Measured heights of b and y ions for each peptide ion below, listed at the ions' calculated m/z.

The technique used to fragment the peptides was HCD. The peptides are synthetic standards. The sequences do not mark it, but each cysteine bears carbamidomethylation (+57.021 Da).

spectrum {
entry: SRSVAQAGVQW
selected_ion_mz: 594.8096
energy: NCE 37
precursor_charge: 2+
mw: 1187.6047
mass,Abund,ion
984.522,265,b10
856.464,430,b9
757.395,1000,b8
700.374,158,b7
629.337,333,b6
501.278,137,b5
430.241,55,b4
428.735,5,b9++
379.201,62,b8++
350.690,73,b7++
333.156,89,y2
331.172,28,b3
251.143,12,b5++
244.140,30,b2
205.097,338,y1
}

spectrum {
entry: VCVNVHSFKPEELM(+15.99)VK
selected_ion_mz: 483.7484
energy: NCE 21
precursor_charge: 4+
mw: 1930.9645
mass,Abund,ion
861.439,20,y7
843.903,4,b14++
836.940,2,y14++
787.406,26,y13++
770.385,2,b13++
764.386,4,y6
730.384,12,y12++
680.850,36,y11++
635.343,8,y5
612.321,687,y10++
611.639,1000,y15+++
572.286,5,b5
568.805,9,y9++
562.937,14,b14+++
558.296,752,y14+++
536.274,4,b9++
525.273,52,y13+++
513.926,4,b13+++
506.301,5,y4
495.270,6,y8++
487.259,21,y12+++
454.236,28,y11+++
433.217,3,b11+++
431.223,48,y7++
398.692,4,b7++
359.175,5,b3
355.176,27,b6++
260.106,135,b2
246.181,3,y2
147.113,9,y1
}

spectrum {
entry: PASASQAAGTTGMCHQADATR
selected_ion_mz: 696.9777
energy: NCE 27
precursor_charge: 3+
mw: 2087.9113
mass,Abund,ion
996.437,292,y20++
960.918,1000,y19++
917.402,243,y18++
881.883,587,y17++
838.367,189,y16++
798.385,209,y7
774.338,566,y15++
738.820,572,y14++
703.301,421,y13++
624.266,104,y11++
613.294,93,b7
533.268,115,y5
414.198,112,b5
347.204,132,y3
327.166,172,b4
256.129,241,b3
169.097,425,b2
}

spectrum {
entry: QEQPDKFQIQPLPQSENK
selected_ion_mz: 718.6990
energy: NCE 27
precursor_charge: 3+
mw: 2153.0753
mass,Abund,ion
1452.748,6,b12
1242.611,23,b10
1153.621,44,y10
1114.553,51,b9
1040.537,52,y9
1013.516,10,y17++
1001.469,49,b8
948.994,38,y16++
912.479,1000,y8
884.965,295,y15++
873.410,16,b7
839.433,7,b14++
836.439,11,y14++
815.426,34,y7
778.925,21,y13++
726.342,11,b6
702.342,580,y6
670.336,13,b11++
621.809,63,b10++
605.289,24,y5
598.247,9,b5
577.314,5,y10++
557.780,57,b9++
520.772,16,y9++
501.238,54,b8++
483.220,5,b4
477.230,39,y4
456.743,118,y8++
437.209,28,b7++
390.198,8,y3
386.167,115,b3
351.674,76,y6++
261.156,38,y2
258.108,129,b2
147.113,18,y1
}

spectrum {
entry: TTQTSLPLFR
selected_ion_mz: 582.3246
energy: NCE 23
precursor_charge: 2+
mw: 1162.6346
mass,Abund,ion
961.547,572,y8
833.488,946,y7
732.440,633,y6
645.408,333,y5
632.325,127,b6
532.324,1000,y4
531.801,131,y9++
519.241,56,b5
481.277,696,y8++
435.271,14,y3
432.209,186,b4
331.161,104,b3
322.187,55,y2
203.103,298,b2
175.119,21,y1
}

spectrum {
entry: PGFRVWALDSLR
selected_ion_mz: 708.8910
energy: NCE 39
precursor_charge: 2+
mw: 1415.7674
mass,Abund,ion
1242.663,36,b11
1129.579,106,b10
1042.547,597,b9
959.531,275,y8
927.520,93,b8
860.462,348,y7
814.436,141,b7
743.399,60,b6
674.383,194,y6
660.365,42,y11++
631.854,32,y10++
603.346,78,y5
565.293,42,b10++
558.320,31,y9++
557.319,51,b5
521.777,137,b9++
490.262,69,y4
464.264,25,b8++
458.251,189,b4
407.722,63,b7++
375.235,1000,y3
372.203,31,b6++
302.150,74,b3
288.203,69,y2
175.119,748,y1
155.081,208,b2
}

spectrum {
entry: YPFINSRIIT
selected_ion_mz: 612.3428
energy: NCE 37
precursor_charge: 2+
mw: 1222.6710
mass,Abund,ion
1060.615,239,y9
991.536,18,b8
963.562,1000,y8
878.452,45,b7
816.494,908,y7
703.410,736,y6
635.319,5,b5
589.367,139,y5
552.814,4,b9++
530.811,111,y9++
521.276,19,b4
502.335,38,y4
496.272,21,b8++
482.285,29,y8++
439.730,62,b7++
408.751,4,y7++
408.192,97,b3
352.208,9,y6++
261.123,251,b2
120.066,46,y1
}